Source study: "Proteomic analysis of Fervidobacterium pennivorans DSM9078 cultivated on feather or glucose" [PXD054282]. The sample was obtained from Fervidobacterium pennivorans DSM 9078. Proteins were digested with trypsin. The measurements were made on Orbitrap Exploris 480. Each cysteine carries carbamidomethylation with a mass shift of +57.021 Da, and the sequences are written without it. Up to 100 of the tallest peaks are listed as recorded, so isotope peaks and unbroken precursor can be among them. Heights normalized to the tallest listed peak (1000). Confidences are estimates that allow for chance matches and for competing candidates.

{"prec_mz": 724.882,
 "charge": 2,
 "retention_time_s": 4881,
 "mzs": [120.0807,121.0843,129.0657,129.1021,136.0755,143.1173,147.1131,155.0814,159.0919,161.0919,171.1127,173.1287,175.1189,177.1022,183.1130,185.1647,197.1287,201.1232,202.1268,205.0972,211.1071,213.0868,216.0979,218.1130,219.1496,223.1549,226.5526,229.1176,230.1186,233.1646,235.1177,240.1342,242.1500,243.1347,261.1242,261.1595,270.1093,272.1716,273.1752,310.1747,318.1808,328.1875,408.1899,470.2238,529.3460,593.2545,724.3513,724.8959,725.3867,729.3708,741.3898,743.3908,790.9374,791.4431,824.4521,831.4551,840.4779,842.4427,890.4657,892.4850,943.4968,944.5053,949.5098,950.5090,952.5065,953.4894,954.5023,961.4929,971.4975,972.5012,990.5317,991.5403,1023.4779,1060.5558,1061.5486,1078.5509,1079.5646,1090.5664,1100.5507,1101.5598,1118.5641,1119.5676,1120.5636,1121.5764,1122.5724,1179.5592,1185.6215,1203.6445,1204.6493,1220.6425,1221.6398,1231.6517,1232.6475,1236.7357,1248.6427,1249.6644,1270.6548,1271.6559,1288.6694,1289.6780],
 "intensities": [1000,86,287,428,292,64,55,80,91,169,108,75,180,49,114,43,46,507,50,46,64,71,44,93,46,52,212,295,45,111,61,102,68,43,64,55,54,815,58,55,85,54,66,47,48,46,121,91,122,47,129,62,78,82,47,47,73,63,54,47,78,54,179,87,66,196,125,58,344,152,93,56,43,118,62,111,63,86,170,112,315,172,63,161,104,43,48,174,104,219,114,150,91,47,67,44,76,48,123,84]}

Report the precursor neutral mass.
1447.749 Da. Working: subtract the proton mass 1.00728 from the m/z, then multiply by 2.

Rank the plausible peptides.
EVVMNRLEFLGAA, 99%

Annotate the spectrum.
imm F (120.0807), imm F 13C (121.0843), y2 (161.0919), a2 (201.1232), a2 13C (202.1268), b2-H2O (211.1071), y3 (218.1130), b2 (229.1176), b2 13C (230.1186), LGA internal (242.1500), b3-H2O (310.1747), FLG internal (318.1808), b3 (328.1875), b6 (729.3708), a8 (943.4968), a8 13C (944.5053), b8-H2O (953.4894), b8 (971.4975), b8 13C (972.5012), y9 (990.5317), y9 13C (991.5403), a9 (1090.5664), b9-H2O (1100.5507), b9-H2O 13C (1101.5598), b9 (1118.5641), b9 13C (1119.5676), b9 13C2 (1120.5636), y10 (1121.5764), y10 13C (1122.5724), y11 (1220.6425), y11 13C (1221.6398), b10 (1231.6517), b10 13C (1232.6475), b11-H2O (1270.6548), b11-H2O 13C (1271.6559), b11 (1288.6694), b11 13C (1289.6780)